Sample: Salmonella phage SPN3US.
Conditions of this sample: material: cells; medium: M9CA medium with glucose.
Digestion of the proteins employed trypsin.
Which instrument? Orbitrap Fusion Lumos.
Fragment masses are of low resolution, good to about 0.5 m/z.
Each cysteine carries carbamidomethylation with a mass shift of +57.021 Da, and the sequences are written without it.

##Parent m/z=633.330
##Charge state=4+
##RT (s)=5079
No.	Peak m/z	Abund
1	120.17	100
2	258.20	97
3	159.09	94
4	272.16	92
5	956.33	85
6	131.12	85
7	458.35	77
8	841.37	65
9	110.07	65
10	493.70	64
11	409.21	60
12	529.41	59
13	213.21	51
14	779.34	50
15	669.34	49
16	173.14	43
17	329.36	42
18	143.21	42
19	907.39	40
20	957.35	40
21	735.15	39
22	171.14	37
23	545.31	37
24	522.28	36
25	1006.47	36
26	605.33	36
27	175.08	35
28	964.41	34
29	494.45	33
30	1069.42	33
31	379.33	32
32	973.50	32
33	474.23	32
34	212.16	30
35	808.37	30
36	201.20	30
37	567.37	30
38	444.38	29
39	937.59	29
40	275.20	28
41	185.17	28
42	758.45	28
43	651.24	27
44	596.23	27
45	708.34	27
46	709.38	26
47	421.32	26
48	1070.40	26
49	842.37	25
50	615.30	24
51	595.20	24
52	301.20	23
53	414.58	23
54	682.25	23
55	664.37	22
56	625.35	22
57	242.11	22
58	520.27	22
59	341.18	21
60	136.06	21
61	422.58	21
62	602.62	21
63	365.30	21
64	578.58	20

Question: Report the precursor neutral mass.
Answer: A neutral mass of 2529.291 Da follows from (m/z − 1.00728) × 4.

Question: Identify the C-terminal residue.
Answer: Arginine, symbol R.

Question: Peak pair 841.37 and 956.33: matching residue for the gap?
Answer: Gap of 114.96 observed, consistent with residue mass 115.03 for aspartate (D).

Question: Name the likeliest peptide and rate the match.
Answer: {"SAVASAVAHQLHAAFLDGDFLHPR": 0.99}

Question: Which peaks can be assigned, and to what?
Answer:
175.08: y1
272.16: y2
409.21: y3
522.28: y4
669.34: y5
841.37: y7
421.32: y7++
956.33: y8
1069.42: y9
937.59: y16++
625.35: y16+++
682.25: y18+++
758.45: y21+++
159.09: b2
258.20: b3
708.34: b21+++
131.12: a2
301.20: a4
110.07: imm. H
120.17: imm. F
842.37: y7 M+1
957.35: y8 M+1
1070.40: y9 M+1

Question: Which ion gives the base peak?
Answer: m/z: 120.17 | Ion: imm. F | Description: the immonium ion of phenylalanine

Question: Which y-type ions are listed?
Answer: y1, y2, y3, y4, y5, y7, y8, y9, y16, y18 and y21.